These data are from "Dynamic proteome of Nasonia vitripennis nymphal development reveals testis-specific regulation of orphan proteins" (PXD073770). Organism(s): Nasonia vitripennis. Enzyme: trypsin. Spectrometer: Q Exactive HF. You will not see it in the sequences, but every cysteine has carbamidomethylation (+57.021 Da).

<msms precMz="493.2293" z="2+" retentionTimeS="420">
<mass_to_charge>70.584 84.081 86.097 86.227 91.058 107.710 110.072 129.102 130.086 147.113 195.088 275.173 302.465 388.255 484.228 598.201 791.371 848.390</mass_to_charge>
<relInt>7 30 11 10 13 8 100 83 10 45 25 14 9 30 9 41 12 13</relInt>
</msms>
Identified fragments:
- 147.113: y(1) +K
- 275.173: y(3) +GA
- 388.255: y(4) +I
- 791.371: y(7) +CQD
- 848.390: y(8) +G
- 195.088: b(2) +HG
- 598.201: b(5) +CQD
- 129.102: y(1)-H2O
- 130.086: y(1)-NH3
- 484.228: p-H2O²⁺
- 84.081: immonium K-NH3
- 86.097: immonium L/I
- 110.072: immonium H
Peptide call: HGCQDIGAK
Reliability: 99%
Elemental formula: C39H64N14O14S
Calculated monoisotopic mass: 984.4447 Da
Precursor mass error: -0.7 ppm
Bonds covered: 5 of 8
Protein match: Inosine-5'-monophosphate dehydrogenase (A0A7M7T9R4)
Protein positions: 476-484
Measured neutral mass: 984.444 Da
Order taken from the database: C3-D5, G7-A8